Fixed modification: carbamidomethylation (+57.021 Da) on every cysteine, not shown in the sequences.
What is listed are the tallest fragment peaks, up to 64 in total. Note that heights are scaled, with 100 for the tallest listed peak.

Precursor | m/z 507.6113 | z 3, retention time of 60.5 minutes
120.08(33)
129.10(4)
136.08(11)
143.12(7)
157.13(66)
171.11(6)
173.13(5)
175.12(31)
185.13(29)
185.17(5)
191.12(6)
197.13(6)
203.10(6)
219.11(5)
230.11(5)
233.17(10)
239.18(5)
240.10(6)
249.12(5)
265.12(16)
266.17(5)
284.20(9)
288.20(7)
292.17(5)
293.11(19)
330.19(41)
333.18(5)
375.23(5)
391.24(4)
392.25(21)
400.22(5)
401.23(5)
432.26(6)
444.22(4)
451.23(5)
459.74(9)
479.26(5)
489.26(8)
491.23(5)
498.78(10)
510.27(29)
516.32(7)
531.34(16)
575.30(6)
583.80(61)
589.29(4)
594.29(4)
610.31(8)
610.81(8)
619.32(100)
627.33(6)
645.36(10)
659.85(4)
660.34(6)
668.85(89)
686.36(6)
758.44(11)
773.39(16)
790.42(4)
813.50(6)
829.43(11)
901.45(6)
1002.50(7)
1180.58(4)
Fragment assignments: 120.08 [immonium F]; 143.12 [VA-CO internal]; 157.13 [a2]; 171.11 [VA internal]; 175.12 [y1]; 185.13 [b2]; 191.12 [AF-CO internal]; 219.11 [AF internal]; 230.11 [TQ internal]; 249.12 [FT internal]; 266.17 [y4(2+)]; 284.20 [b3]; 451.23 [y8-NH3(2+)]; 459.74 [y8(2+)]; 510.27 [y9(2+)]; 531.34 [y4]; 583.80 [y10(2+)]; 610.31 [y11-H2O(2+)]; 610.81 [y11-H2O(2+) isotope]; 619.32 [y11(2+)]; 659.85 [y12-H2O(2+)]; 660.34 [y12-NH3(2+)]; 668.85 [y12(2+)]; 686.36 [y6-NH3]; 773.39 [y7-NH3]; 790.42 [y7]; 901.45 [y8-NH3]; 1002.50 [y9-NH3]
Peptide: ALVAFTQSGDTVRR [99%]
Mass error: +0.9 ppm; Intensity explained: 66%; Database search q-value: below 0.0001; Measured neutral mass: 1519.812 Da; Order not fixed by the main ion series: A1-L2, S8-D10, T11-R13

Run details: The sample is from Mycobacterium tuberculosis H37Rv. The protease used was trypsin. Acquisition was done on Orbitrap Eclipse.